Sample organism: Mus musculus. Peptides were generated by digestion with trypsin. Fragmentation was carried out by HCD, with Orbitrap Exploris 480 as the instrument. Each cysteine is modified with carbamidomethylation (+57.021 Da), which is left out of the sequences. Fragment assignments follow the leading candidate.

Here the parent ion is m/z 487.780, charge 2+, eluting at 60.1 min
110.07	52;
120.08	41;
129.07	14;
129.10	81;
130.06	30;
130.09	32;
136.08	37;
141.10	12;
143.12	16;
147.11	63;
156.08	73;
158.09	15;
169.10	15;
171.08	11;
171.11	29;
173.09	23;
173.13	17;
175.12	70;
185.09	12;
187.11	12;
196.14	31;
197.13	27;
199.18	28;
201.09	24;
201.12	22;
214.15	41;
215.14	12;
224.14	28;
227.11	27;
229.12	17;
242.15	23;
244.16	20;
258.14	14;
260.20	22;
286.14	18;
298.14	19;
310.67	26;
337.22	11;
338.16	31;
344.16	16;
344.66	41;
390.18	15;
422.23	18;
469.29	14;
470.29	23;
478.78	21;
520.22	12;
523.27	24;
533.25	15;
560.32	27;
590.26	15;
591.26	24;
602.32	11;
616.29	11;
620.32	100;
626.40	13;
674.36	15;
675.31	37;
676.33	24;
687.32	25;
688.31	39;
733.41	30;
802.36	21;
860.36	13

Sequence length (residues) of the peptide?
It contains 9 residues.

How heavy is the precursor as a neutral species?
Using (m/z − 1.00728) × 2, the mass is 973.545 Da.

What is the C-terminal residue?
Residue: lysine (K).

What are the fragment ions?
y1 = 147.11, y4 = 422.23, y5 = 523.27, y6 = 620.32, y6 2+ = 310.67, y7 = 733.41, b2 = 242.15, y1-H2O = 129.10, y1-NH3 = 130.09, y6-H2O = 602.32, b2-H2O = 224.14, b3-H2O = 337.22, a2 = 214.15, precursor-H2O 2+ = 478.78, int PTS = 286.14

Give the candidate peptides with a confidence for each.
QLLPTSSTK
Probability correct: 99%

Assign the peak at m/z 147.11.
The identity of the m/z 147.11 peak is y1: the last residue (K), charge 1+.

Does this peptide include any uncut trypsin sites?
There are none.

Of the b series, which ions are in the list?
b2.

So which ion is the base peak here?
The ion at m/z 620.32 is y6, corresponding to the last 6 residues (PTSSTK), charge 1+.